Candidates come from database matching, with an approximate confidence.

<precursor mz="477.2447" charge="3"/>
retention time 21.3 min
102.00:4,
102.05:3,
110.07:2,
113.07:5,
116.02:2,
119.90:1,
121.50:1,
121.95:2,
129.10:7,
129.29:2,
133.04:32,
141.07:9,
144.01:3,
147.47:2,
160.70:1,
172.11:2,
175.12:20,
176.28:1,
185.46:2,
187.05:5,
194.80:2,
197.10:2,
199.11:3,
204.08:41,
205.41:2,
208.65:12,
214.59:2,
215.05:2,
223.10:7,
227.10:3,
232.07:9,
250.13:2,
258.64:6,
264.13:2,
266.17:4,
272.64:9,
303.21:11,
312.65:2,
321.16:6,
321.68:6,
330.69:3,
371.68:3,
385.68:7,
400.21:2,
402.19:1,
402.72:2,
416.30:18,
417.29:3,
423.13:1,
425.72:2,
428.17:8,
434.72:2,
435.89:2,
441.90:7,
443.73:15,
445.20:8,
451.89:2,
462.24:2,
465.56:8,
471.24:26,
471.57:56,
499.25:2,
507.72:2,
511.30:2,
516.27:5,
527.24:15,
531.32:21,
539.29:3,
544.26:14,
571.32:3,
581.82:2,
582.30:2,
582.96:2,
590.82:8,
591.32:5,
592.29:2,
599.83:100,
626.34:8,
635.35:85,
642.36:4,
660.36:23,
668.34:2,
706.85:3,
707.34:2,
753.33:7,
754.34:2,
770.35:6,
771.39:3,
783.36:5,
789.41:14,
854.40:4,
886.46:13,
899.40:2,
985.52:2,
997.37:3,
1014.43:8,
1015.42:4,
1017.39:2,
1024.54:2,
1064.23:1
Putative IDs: {"C[Carbamidomethyl]AGRVPEEDLKR": 0.99}
Formula: C58H100N20O20S | Explained intensity: 82% | Source protein: T-complex protein 1 subunit eta (CCT7, Q99832) | Order not fixed by the main ion series: none
Matched peaks:
| m/z | ion |
|---|---|
| 175.12 | y1 |
| 303.21 | y2 |
| 416.30 | y3 |
| 208.65 | y3^2 |
| 531.32 | y4 |
| 266.17 | y4^2 |
| 660.36 | y5 |
| 330.69 | y5^2 |
| 789.41 | y6 |
| 886.46 | y7 |
| 443.73 | y7^2 |
| 571.32 | y9^2 |
| 599.83 | y10^2 |
| 635.35 | y11^2 |
| 232.07 | b2 |
| 445.20 | b4 |
| 223.10 | b4^2 |
| 544.26 | b5 |
| 272.64 | b5^2 |
| 321.16 | b6^2 |
| 770.35 | b7 |
| 385.68 | b7^2 |
| 899.40 | b8 |
| 1014.43 | b9 |
| 507.72 | b9^2 |
| 642.36 | y5-18 |
| 321.68 | y5-18^2 |
| 771.39 | y6-18 |
| 434.72 | y7-18^2 |
| 590.82 | y10-18^2 |
| 591.32 | y10-17^2 |
| 626.34 | y11-18^2 |
| 428.17 | b4-17 |
| 214.59 | b4-17^2 |
| 527.24 | b5-17 |
| 264.13 | b5-17^2 |
| 312.65 | b6-17^2 |
| 753.33 | b7-17 |
| 133.04 | a1 |
| 204.08 | a2 |
| 516.27 | a5 |
| 471.24 | p-18^3 |
| 471.57 | p-17^3 |
| 199.11 | int PE-28 |
| 227.10 | int PE |
| 102.05 | imm. E |

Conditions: Source species: Homo sapiens. The peptide ions were fragmented by HCD.